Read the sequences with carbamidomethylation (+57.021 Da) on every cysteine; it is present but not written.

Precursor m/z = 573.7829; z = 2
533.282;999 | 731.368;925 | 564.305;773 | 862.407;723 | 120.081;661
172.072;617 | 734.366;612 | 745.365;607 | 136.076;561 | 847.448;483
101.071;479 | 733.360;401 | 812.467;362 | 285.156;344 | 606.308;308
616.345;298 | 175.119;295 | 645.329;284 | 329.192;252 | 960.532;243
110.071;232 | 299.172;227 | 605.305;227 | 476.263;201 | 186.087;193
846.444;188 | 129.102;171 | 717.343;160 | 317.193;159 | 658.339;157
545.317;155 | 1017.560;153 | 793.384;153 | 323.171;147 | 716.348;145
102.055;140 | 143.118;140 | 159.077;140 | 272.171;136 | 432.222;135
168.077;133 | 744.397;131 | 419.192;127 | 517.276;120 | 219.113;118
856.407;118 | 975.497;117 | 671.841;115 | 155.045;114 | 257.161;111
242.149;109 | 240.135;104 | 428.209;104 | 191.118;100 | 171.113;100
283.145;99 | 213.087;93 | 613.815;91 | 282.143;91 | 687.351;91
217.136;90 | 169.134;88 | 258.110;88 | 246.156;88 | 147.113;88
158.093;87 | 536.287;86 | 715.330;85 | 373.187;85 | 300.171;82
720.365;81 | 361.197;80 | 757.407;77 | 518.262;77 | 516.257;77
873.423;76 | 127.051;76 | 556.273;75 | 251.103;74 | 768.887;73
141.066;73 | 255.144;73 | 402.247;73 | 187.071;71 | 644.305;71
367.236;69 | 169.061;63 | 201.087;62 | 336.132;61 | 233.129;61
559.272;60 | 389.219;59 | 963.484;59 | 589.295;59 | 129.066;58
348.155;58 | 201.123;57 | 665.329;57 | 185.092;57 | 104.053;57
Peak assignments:
| m/z | ion |
|---|---|
| 104.053 | imm. M |
| 155.045 | b2-NH3+ |
| 158.093 | y1-NH3+ |
| 172.072 | b2+ |
| 175.119 | y1+ |
| 246.156 | y2+ |
| 257.161 | a3+ |
| 258.110 | int. DAA |
| 285.156 | b3+ |
| 317.193 | y3+ |
| 432.222 | y4+ |
| 616.345 | y6+ |
| 731.368 | y7+ |
| 862.407 | y8+ |
| 975.497 | y9+ |
First choice: GNLMDALDAAR (confidence 0.99)
Precursor error: +1.2 ppm; Intensity explained: 22%; Bond coverage: 8 of 10; Residues the ladder does not order: G1-N2, A6-L7

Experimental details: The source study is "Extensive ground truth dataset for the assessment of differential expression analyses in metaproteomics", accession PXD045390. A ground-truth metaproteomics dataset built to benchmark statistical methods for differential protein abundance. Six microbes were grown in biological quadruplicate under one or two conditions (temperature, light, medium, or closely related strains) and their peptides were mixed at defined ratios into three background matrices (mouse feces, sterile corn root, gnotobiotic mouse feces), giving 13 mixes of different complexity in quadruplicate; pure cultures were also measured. Proteins were proteolysed with trypsin. Instrument used: Orbitrap Exploris 480. Fragmentation used: HCD.